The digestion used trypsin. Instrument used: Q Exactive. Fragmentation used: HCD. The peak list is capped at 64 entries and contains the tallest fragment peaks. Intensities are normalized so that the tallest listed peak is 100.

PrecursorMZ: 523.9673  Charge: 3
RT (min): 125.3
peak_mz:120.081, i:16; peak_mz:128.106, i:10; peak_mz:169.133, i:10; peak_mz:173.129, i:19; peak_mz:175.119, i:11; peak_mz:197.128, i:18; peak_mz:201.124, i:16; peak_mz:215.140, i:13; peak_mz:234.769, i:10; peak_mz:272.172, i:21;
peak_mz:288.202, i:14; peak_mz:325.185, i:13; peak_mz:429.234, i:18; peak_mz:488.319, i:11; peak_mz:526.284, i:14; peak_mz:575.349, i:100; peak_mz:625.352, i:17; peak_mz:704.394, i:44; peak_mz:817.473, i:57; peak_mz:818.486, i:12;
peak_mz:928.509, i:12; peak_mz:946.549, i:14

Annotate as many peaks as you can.
y(5) (575.349), y(7) (817.473), y(6) (704.394), a(2) (173.129), b(4) (429.234), int. PV (197.128), b(6) (625.352), b(2) (201.124), b(5) (526.284), y(2) (288.202), int. TL (215.140), int. PVQ (325.185), y(8)-NH3 (928.509), y(4) (488.319), y(1) (175.119), int. PV-CO (169.133)

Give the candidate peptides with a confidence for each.
1. VTLDPVQLESSLLR	very high